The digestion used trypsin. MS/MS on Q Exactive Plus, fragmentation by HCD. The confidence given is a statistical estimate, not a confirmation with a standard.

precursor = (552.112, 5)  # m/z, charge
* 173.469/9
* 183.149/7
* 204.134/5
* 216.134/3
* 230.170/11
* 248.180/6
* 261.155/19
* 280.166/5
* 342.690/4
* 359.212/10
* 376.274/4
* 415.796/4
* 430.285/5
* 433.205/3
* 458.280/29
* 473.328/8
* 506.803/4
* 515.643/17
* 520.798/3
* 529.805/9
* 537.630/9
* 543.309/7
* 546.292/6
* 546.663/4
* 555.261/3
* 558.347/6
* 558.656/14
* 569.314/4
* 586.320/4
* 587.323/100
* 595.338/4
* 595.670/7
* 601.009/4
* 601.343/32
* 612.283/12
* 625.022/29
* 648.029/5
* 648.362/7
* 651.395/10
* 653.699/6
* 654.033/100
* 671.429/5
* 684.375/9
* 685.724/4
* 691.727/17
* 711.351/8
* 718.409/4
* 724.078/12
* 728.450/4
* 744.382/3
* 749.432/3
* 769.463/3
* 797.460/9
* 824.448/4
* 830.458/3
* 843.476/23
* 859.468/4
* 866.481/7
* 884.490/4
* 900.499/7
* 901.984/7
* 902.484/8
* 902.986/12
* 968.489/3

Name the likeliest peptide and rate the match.
[+229.1629]-EVEPLSAQESRPSSAEK[+229.1629]PK[+229.1629]
Certainty: 99%

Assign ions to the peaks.
230.170 tag ion, 359.212 b1, 376.274 y1, 415.796 y3²⁺, 430.285 a2, 458.280 b2, 473.328 y2, 515.643 y10³⁺, 558.347 int(AEK[+229.1629]), 558.656 y11³⁺, 569.314 b3-H2O, 587.323 b3, 601.343 y12³⁺, 625.022 y13³⁺, 651.395 y8²⁺, 654.033 y14³⁺, 684.375 b4, 691.727 y15³⁺, 724.078 y16³⁺, 769.463 a5, 797.460 b5, 866.481 b6-H2O, 884.490 b6

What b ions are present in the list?
b1, b2, b3, b4, b5 and b6.

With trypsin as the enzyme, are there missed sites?
Missed cleavages: none.